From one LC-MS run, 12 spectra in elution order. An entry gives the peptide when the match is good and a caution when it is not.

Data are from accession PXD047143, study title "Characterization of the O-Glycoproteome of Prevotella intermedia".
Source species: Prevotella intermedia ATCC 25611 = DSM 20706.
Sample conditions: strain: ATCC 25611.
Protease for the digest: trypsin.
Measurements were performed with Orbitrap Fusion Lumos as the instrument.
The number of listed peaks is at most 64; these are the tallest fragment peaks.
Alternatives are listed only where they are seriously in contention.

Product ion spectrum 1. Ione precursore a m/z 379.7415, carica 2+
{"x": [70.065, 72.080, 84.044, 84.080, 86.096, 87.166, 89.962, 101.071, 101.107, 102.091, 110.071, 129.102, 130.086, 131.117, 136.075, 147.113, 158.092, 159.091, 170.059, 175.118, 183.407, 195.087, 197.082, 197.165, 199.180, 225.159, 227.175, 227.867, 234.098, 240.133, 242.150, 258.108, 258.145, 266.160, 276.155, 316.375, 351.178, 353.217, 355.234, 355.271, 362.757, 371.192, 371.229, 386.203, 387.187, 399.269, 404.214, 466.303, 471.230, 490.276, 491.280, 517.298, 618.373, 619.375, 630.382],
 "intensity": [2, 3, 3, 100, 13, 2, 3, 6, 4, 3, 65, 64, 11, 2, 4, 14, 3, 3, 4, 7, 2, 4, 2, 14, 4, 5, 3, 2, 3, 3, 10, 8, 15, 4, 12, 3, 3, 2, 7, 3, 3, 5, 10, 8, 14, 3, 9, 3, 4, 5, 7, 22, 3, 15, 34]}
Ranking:
#1 LKIEAGK 0.55
Assigned peaks:
84.044 → Imm-E-H2O
84.080 → Imm-K-NH3
86.096 → Imm-L/I
101.107 → Imm-K
129.102 → y(1)-H2O
130.086 → y(1)-NH3
147.113 → y(1)
225.159 → b(2)-NH3
258.108 → internal-EAG
258.145 → y(3)-NH3
355.271 → b(3)
371.192 → internal-IEAG
371.229 → precursor-NH3++
386.203 → y(4)-H2O
387.187 → y(4)-NH3
404.214 → y(4)
466.303 → b(4)-H2O
517.298 → y(5)

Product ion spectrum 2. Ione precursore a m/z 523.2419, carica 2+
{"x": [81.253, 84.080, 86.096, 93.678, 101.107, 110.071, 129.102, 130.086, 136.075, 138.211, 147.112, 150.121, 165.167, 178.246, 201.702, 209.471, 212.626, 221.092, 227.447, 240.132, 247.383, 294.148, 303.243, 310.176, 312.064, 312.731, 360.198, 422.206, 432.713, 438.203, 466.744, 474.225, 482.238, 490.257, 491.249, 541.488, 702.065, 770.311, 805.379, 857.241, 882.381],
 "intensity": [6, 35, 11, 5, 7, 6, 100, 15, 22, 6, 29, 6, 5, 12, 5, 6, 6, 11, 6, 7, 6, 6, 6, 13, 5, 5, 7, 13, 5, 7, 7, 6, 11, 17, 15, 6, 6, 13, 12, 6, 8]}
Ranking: unidentified

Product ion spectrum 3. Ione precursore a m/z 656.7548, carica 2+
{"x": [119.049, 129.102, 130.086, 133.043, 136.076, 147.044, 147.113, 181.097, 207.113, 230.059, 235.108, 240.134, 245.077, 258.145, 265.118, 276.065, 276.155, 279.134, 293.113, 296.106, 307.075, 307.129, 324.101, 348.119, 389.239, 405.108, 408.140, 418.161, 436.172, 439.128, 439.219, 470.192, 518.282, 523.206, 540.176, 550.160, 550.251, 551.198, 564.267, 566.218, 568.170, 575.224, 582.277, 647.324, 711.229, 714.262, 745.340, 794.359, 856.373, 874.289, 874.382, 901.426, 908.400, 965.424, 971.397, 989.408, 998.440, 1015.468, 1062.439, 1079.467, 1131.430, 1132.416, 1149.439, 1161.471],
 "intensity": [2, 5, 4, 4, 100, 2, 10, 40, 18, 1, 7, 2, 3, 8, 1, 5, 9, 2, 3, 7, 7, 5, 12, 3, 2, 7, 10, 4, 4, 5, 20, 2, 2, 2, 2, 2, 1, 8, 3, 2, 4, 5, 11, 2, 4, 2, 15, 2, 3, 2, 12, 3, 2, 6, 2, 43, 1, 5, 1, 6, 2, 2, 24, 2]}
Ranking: not identified
Seems to contain ions of: YANGNM[+15.9949]EELEK (2+, m/z 657.29): y(1) 147.113, b(2) 235.108, y(2) 276.155, y(3) 389.239, y(4) 518.282, y(5) 647.324, y(6) 794.359, y(7) 908.400, y(8) 965.424, y(9) 1079.467

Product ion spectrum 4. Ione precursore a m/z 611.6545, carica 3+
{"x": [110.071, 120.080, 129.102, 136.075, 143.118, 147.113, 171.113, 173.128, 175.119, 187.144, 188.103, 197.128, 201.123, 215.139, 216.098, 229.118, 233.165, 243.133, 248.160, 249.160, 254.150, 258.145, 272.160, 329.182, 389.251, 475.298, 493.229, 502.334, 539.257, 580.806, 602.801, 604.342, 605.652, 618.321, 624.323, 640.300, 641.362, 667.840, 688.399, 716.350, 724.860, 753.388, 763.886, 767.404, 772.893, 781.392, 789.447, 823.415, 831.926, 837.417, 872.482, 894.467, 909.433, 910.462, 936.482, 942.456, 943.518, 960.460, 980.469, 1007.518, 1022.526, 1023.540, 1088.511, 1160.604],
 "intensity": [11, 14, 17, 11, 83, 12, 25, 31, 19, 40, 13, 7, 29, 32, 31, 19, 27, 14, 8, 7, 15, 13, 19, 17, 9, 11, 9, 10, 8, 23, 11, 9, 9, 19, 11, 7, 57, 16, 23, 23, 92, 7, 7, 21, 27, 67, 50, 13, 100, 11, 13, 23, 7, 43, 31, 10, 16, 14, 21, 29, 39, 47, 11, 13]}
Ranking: unknown
Seems to contain ions of: NTAM[+15.9949]TGEITLR (2+, m/z 611.81): y(1) 175.119, b(2) 216.098, y(3) 389.251, y(4) 502.334, y(6) 688.399, y(7) 789.447, y(8) 936.482, y(9) 1007.518

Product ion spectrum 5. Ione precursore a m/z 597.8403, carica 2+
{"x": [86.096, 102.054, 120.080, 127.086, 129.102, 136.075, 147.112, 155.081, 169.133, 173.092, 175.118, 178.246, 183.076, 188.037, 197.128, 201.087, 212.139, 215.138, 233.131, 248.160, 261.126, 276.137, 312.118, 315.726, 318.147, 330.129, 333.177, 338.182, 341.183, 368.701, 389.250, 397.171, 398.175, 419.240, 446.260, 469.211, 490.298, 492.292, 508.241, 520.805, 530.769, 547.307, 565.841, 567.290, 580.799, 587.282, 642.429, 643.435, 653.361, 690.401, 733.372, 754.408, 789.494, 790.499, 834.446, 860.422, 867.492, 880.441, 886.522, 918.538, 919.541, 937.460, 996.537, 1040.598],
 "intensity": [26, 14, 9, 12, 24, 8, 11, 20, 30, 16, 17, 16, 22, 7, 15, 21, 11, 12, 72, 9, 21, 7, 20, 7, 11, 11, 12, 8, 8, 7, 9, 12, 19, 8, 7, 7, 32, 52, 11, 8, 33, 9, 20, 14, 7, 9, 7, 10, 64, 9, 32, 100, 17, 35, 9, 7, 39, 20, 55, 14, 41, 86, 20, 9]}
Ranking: no reliable match
Seems to contain ions of: EAELTYTLTR (2+, m/z 598.81): y(1) 175.118, b(2) 201.087, b(3) 330.129, y(3) 389.250, y(4) 490.298, y(5) 653.361, y(6) 754.408, y(7) 867.492, y(8) 996.537

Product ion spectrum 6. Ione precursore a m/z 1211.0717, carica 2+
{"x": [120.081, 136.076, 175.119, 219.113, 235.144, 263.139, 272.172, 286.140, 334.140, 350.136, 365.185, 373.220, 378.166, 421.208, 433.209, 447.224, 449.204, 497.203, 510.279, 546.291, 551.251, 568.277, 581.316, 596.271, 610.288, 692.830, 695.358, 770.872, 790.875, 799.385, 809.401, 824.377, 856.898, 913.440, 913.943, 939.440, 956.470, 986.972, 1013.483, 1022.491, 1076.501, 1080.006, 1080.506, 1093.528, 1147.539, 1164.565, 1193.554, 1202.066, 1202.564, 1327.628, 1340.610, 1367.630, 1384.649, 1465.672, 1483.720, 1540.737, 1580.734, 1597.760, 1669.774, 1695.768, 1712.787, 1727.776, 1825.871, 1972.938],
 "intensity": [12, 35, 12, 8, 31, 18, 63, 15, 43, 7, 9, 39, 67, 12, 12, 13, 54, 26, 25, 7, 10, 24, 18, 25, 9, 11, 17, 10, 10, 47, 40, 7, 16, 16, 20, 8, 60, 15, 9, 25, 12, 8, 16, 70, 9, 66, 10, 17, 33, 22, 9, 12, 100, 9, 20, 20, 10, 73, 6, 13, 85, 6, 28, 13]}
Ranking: not identified

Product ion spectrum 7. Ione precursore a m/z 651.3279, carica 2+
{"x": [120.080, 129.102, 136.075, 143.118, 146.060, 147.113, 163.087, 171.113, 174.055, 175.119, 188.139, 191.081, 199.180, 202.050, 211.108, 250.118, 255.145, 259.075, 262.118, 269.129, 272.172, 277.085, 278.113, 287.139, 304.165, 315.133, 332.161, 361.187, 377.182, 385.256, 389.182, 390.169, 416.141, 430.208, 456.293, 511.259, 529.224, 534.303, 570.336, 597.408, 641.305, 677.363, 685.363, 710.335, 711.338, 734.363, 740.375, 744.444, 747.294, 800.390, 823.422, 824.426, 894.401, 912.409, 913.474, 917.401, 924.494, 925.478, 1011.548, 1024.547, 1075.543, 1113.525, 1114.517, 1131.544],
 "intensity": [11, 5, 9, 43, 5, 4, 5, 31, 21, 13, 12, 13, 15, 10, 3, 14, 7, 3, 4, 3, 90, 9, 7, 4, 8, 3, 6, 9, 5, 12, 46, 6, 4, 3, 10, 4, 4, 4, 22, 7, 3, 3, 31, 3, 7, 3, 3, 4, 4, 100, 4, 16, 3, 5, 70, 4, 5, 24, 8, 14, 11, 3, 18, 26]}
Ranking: none found

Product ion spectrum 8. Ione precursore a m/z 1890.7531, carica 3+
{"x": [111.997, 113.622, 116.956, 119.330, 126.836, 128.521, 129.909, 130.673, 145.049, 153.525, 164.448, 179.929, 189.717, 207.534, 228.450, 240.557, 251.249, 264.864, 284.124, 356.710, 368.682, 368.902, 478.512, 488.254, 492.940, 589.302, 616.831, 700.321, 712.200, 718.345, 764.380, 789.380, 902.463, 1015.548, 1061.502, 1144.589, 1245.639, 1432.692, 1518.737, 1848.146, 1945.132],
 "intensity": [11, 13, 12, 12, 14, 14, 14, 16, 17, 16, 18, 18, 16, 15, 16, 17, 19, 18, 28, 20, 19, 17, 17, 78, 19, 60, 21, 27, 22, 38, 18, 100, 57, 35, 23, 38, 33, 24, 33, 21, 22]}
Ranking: no reliable match

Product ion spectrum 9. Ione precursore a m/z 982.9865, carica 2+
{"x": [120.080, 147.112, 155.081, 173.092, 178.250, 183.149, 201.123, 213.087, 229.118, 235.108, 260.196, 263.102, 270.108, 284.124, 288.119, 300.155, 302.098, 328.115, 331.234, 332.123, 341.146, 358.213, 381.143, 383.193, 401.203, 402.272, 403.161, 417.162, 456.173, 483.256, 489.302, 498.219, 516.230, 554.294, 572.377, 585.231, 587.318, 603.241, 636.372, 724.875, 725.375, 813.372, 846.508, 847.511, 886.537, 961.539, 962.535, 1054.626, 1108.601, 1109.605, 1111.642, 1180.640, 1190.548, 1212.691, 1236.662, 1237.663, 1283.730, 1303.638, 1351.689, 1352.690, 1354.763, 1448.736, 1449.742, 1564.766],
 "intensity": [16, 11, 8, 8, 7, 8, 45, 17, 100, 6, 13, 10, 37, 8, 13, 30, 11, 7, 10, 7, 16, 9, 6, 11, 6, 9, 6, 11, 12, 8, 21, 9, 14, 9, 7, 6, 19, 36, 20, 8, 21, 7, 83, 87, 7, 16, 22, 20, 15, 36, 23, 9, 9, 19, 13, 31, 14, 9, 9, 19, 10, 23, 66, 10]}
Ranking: not identified
Seems to contain ions of: VEATDPDGAFDPIFSAAIK (2+, m/z 982.49): y(1) 147.112, b(2) 229.118, y(2) 260.196, b(3) 300.155, y(3) 331.234, b(4) 401.203, y(4) 402.272, y(5) 489.302, b(5) 516.230, y(6) 636.372, y(8) 846.508, y(9) 961.539, y(10) 1108.601, y(12) 1236.662, y(13) 1351.689, y(14) 1448.736

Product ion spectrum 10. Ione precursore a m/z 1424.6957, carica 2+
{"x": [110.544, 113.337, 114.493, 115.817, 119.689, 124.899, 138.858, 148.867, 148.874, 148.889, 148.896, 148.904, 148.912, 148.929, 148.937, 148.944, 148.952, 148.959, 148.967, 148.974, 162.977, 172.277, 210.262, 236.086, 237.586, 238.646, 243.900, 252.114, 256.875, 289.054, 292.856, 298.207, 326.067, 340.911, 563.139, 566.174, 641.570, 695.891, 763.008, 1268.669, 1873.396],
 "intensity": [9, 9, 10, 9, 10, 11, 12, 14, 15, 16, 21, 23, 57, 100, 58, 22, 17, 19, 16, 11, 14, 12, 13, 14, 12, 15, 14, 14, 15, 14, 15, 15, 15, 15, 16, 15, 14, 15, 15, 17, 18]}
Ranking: unknown

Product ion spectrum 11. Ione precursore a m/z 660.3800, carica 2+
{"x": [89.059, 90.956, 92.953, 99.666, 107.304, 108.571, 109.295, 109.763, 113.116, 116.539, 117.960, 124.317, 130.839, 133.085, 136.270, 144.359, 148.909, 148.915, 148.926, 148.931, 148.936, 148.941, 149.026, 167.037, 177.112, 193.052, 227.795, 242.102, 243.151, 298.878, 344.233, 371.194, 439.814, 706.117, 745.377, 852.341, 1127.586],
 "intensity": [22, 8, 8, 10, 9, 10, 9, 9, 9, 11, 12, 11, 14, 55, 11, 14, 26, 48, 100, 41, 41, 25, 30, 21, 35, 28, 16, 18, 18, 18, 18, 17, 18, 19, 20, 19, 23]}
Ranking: unassigned

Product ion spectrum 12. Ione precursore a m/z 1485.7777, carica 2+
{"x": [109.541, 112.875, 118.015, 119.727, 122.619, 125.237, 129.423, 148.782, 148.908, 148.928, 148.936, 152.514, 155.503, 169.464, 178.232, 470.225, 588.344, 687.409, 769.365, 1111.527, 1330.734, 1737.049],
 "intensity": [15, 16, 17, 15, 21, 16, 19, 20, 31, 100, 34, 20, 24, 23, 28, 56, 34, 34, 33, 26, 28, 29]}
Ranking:
#1 GEPSAVDIDSVTGQAFINLAQAVVTVVNR 0.60
Assigned peaks:
588.344 → y(5)
687.409 → y(6)
769.365 → b(8)